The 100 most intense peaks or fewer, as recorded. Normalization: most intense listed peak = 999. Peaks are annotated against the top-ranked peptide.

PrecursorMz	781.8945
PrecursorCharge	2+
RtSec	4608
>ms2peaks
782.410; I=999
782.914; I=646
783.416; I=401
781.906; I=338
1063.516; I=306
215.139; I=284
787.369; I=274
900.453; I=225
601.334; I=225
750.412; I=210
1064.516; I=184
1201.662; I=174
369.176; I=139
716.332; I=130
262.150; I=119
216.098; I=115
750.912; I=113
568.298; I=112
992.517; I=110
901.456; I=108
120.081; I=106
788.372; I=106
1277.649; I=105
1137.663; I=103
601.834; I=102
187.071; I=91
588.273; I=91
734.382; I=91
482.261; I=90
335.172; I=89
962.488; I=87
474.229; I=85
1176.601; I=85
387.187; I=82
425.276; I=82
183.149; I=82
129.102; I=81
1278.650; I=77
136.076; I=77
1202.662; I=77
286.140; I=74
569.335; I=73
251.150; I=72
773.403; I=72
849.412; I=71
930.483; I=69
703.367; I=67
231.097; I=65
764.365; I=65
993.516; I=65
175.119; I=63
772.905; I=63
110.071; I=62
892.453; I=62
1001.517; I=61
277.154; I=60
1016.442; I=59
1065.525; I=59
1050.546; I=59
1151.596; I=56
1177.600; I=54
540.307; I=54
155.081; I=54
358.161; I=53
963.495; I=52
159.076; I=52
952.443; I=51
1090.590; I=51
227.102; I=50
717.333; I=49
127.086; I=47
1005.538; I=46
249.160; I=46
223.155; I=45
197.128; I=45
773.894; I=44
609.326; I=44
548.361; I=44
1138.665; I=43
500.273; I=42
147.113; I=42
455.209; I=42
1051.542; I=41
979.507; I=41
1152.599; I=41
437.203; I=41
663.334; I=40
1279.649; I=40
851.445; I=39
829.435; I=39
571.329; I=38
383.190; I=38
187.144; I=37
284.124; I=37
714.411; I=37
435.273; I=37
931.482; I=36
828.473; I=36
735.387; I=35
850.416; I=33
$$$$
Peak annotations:
175.119: y1 +R
262.150: y2 +S
474.229: y4 +PD
588.273: y5 +N
716.332: y6 +Q
787.369: y7 +A
900.453: y8 +L
1063.516: y9 +Y
1176.601: y10 +L
1277.649: y11 +T
187.071: b2 +DA
286.140: b3 +V
387.187: b4 +T
500.273: b5 +L
663.334: b6 +Y
369.176: b4-18
482.261: b5-18
159.076: a2
136.076: imm Y
717.333: y6+i
788.372: y7+i
901.456: y8+i
1064.516: y9+i
1065.525: y9+2i
1177.600: y10+i
1278.650: y11+i
Sequences that fit:
1. DAVTLYLAQNPDSR [0.99]
Elemental formula: C67H107N19O24
Mass error: +0.5 ppm
Intensity explained: 28%
Backbone bonds with an ion: 11 of 13
Observed mass: 1561.774 Da
Order not fixed by the main ion series: D1-A2, P11-D12
Probably co-isolated: GPEQTAQEIGEYLK, charge 2, m/z 781.89; its peaks: y1 147.113, b2 155.081, b3 284.124, y5 609.326, y7 851.445, y8 979.507, y9 1050.546, y10 1151.596, y11 1279.649

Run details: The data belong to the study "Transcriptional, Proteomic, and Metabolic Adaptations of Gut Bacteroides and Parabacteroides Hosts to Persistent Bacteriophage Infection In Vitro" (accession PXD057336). Proteins were digested with trypsin. The peptide ions were fragmented by HCD; the mass spectrometer was Orbitrap Exploris 480.